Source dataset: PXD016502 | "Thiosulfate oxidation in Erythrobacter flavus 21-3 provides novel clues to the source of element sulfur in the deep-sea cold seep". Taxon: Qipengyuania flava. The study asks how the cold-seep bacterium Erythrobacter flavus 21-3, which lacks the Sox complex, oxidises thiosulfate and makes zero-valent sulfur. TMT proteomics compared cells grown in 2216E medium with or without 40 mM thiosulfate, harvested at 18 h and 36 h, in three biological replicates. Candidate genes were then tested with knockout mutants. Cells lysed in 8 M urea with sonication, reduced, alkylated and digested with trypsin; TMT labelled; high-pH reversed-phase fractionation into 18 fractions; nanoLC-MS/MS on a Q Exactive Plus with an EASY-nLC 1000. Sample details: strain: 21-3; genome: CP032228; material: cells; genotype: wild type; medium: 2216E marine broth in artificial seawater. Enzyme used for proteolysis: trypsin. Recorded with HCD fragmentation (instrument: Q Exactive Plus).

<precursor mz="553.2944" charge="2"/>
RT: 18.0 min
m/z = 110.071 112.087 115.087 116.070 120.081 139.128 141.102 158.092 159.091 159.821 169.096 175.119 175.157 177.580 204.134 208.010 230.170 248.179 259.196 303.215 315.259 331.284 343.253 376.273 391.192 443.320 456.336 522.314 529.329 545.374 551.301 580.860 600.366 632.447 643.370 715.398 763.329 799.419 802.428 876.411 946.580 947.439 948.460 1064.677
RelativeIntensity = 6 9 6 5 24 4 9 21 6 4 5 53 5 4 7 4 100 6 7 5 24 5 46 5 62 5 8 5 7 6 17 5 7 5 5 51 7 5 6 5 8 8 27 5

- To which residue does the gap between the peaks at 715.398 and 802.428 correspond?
  Spacing 87.030 -> serine (S), residue mass 87.032.

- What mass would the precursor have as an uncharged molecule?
  First m/z − 1.00728, then × 2: 1104.574 Da.

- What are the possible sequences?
  (+229.16)-LWADSER
Certainty: 0.99

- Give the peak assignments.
  112.087  imm. R-NH3
158.092  y1-NH3
159.091  imm. W
175.119  y1
230.170  whole tag
315.259  a1
343.253  b1
391.192  y3
529.329  b2
600.366  b3
715.398  b4
763.329  y6
802.428  b5

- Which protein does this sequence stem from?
  Probable oxidoreductase (D0Y83_04395, A0A5P6N990), residues 307 to 313.